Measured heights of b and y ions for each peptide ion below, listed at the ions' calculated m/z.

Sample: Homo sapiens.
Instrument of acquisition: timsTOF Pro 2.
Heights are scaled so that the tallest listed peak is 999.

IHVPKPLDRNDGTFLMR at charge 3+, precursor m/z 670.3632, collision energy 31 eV
(839.408,999) <y_7>
(830.435,879) <y_14²⁺>
(717.862,805) <y_12²⁺>
(350.219,745) <b_3>
(879.970,611) <y_15²⁺>
(251.150,418) <b_2>
(555.280,313) <y_9²⁺>
(669.335,313) <y_11²⁺>

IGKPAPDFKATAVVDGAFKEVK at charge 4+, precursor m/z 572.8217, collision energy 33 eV
(563.816,999) <b_11²⁺>
(413.727,840) <b_8²⁺>
(893.480,719) <b_18²⁺>
(375.224,585) <y_3>
(784.428,573) <b_16²⁺>
(546.308,475) <y_10²⁺>
(992.541,451) <y_9>
(632.351,353) <y_12²⁺>
(503.319,305) <y_4>
(893.473,280) <y_8>
(679.377,244) <b_7>
(447.240,146) <y_8²⁺>
(778.446,134) <y_7>

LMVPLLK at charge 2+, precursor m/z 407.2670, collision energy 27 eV
(470.334,999) <y_4>
(147.113,587) <y_1>
(373.281,539) <y_3>
(260.197,484) <y_2>
(569.402,380) <y_5>
(245.132,349) <b_2>
(344.200,341) <b_3>
(441.253,293) <b_4>
(700.443,182) <y_6>

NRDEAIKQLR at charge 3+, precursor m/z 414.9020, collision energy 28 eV
(586.258,999) <b_5>
(544.357,859) <y_4>
(515.221,812) <b_4>
(386.178,408) <b_3>
(657.441,239) <y_5>
(416.262,198) <y_3>
(329.224,145) <y_5²⁺>
(288.203,125) <y_2>
(699.342,116) <b_6>
(728.478,109) <y_6>
(271.151,89) <b_2>
(972.547,89) <y_8>
(827.437,49) <b_7>

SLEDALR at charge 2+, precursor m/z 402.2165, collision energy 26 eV
(603.310,999) <y_5>
(359.240,926) <y_3>
(474.267,632) <y_4>
(288.203,282) <y_2>
(716.394,237) <y_6>

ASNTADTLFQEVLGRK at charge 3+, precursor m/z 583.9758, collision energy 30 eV
(473.319,999) <y_4>
(545.324,725) <y_9²⁺>
(1089.641,705) <y_9>
(829.489,666) <y_7>
(595.848,598) <y_10²⁺>
(688.880,558) <y_12²⁺>
(653.362,490) <y_11²⁺>
(739.404,490) <y_13²⁺>
(572.388,480) <y_5>
(445.204,460) <b_5>
(701.430,411) <y_6>
(360.235,392) <y_3>
(976.557,323) <y_8>
(796.426,264) <y_14²⁺>
(273.119,255) <b_3>
(488.782,108) <y_8²⁺>

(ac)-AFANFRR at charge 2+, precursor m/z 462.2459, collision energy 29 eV
(478.288,999) <y_3>
(261.123,977) <b_2>
(593.272,869) <b_5>
(663.369,782) <y_5>
(592.331,717) <y_4>
(446.203,652) <b_4>
(810.437,543) <y_6>
(332.160,261) <b_3>
(749.373,239) <b_6>

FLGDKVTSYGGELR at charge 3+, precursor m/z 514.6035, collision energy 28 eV
(531.289,999) <y_5>
(641.325,402) <y_12²⁺>
(882.432,356) <y_8>
(417.246,321) <y_3>
(288.203,276) <y_2>
(347.680,253) <y_6²⁺>
(660.372,253) <b_6>
(694.352,253) <y_6>
(781.384,235) <y_7>
(563.282,218) <b_11²⁺>
(237.637,166) <y_4²⁺>
(848.451,144) <b_8>
(433.208,121) <b_4>
(506.261,121) <b_9²⁺>
(474.267,63) <y_4>
(1109.595,63) <y_10>
(555.301,57) <y_10²⁺>
(981.500,57) <y_9>
(1011.515,57) <b_9>

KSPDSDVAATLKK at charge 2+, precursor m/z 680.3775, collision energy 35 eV
(560.377,999) <y_5>
(730.482,622) <y_7>
(1144.621,622) <y_11>
(631.414,550) <y_6>
(1231.653,463) <y_12>
(630.273,391) <b_6>
(932.541,362) <y_9>
(489.340,348) <y_4>
(845.509,333) <y_8>
(428.214,319) <b_4>
(1213.642,145) <b_12>

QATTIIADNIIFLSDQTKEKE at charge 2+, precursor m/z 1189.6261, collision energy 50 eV
(533.293,999) <y_4>
(1154.642,511) <b_11>
(628.366,416) <b_6>
(1414.794,333) <b_13>
(1224.611,285) <y_10>
(1450.779,285) <y_12>
(814.430,274) <b_8>
(762.399,143) <y_6>
(1077.542,131) <y_9>
(301.151,119) <b_3>
(1041.557,119) <b_10>

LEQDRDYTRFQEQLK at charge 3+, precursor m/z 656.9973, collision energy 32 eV
(855.398,999) <b_13²⁺>
(726.847,502) <b_11²⁺>
(799.900,415) <y_12²⁺>
(742.386,403) <y_11²⁺>
(664.336,386) <y_10²⁺>
(791.368,350) <b_12²⁺>
(260.197,339) <y_2>
(606.822,333) <y_9²⁺>
(757.348,315) <b_6>
(911.940,292) <b_14²⁺>
(589.283,275) <b_9²⁺>
(379.177,199) <b_6²⁺>
(243.134,164) <b_2>
(1049.574,146) <y_8>
(928.450,140) <y_14²⁺>
(642.321,70) <b_5>
(486.219,58) <b_4>

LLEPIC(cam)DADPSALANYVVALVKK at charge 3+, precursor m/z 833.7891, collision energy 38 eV
(829.977,999) <y_16²⁺>
(1024.048,746) <y_19²⁺>
(1072.575,719) <y_20²⁺>
(736.945,706) <y_14²⁺>
(1217.762,666) <y_11>
(1027.476,653) <b_9>
(517.324,639) <y_9²⁺>
(453.271,613) <b_4>
(487.360,613) <y_4>
(1211.561,599) <b_11>
(374.276,573) <y_3>
(1104.678,480) <y_10>
(356.218,440) <b_3>
(657.466,440) <y_6>
(967.506,360) <y_18²⁺>
(1288.799,346) <y_12>
(275.208,320) <y_2>
(552.842,306) <y_10²⁺>
(558.397,280) <y_5>
(756.534,280) <y_7>
(1472.884,173) <y_14>
(1282.598,160) <b_12>
(1193.638,146) <y_22²⁺>
(609.384,133) <y_11²⁺>
(794.459,133) <y_15²⁺>
(919.598,133) <y_8>
(1033.641,133) <y_9>

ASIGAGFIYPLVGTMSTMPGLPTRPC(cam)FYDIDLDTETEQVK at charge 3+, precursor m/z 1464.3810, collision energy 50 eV
(604.309,999) <b_7>
(604.330,699) <y_5>
(1189.662,685) <b_12>
(1363.146,657) <y_23²⁺>
(1297.626,514) <y_22²⁺>
(1290.642,371) <y_11>
(1607.792,342) <b_30²⁺>
(880.456,314) <b_9>
(717.393,200) <b_8>
(1164.047,143) <y_19²⁺>
(1666.851,143) <b_17>

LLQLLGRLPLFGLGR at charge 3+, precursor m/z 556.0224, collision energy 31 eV
(656.417,999) <y_12²⁺>
(549.314,959) <y_5>
(720.446,932) <y_13²⁺>
(776.988,906) <y_14²⁺>
(759.451,773) <y_7>
(599.875,733) <y_11²⁺>
(355.234,719) <b_3>
(543.333,386) <y_10²⁺>
(1004.661,373) <b_9>
(514.822,280) <y_9²⁺>
(907.609,280) <b_8>
(872.535,173) <y_8>